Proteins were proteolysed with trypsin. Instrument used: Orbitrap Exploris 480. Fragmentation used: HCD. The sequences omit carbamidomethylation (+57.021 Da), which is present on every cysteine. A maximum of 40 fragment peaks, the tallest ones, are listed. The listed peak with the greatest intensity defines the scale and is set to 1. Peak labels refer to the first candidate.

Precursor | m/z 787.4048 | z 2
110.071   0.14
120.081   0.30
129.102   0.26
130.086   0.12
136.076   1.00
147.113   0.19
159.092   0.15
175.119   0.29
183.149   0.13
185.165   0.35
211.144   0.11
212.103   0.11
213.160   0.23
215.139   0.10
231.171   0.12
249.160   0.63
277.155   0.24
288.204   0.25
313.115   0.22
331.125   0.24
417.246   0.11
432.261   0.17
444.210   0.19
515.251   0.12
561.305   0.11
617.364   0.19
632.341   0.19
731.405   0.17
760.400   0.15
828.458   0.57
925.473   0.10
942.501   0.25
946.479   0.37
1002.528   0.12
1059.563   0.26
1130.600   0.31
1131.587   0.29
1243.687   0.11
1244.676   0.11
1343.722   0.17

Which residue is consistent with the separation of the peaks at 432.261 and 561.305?
Here the gap is 129.044, a match for glutamate (E) with its residue mass of 129.043.

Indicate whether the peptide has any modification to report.
No, nothing to report.

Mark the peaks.
y1 +K 147.11; y3 +WV 432.26; y4 +E 561.31; y5 +A 632.34; y6 +Q 760.40; y7 +W 946.48; y8 +L 1059.56; y9 +A 1130.60; y10 +L 1243.69; b3 +DSQ 331.13; b4 +L 444.21; b5 +A 515.25; y1-H2O 129.10; y1-NH3 130.09; b3-H2O 313.12; immonium W 159.09

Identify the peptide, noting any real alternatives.
1. DSQLALWQAEWVK (99%)

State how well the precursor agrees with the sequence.
The calculated m/z comes out at 787.4041, for an error of +0.9 ppm.